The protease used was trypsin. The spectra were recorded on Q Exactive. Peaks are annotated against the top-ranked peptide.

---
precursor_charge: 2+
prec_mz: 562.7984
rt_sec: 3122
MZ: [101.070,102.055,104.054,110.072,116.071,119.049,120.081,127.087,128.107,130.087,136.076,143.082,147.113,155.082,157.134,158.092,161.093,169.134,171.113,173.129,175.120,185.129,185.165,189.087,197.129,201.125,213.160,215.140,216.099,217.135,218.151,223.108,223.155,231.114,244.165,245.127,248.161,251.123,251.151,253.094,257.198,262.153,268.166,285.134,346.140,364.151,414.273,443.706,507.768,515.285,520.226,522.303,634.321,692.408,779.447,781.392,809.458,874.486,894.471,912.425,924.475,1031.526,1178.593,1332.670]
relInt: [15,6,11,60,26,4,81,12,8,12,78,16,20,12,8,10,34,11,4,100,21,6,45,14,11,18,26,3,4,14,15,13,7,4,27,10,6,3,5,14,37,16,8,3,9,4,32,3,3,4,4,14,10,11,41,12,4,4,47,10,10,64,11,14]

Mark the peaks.
147.11 (y1 +K), 244.17 (y2 +P), 634.32 (y6), 781.39 (y7 +F), 912.43 (y8 +M), 213.16 (b2 +VL), 130.09 (y1-NH3), 185.17 (a2), 104.05 (Imm-M), 120.08 (Imm-F)

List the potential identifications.
1. VLMFSATMPK 99%
Probable second peptide in the scan: TSYGPFHDSGIFISR, charge 3, m/z 561.95; its peaks: 175.12 (y1), 189.09 (b2), 262.15 (y2), 522.30 (y4), 692.41 (y6), 779.45 (y7), 894.47 (y8), 1031.53 (y9), 1178.59 (y10), 1332.67 (y12)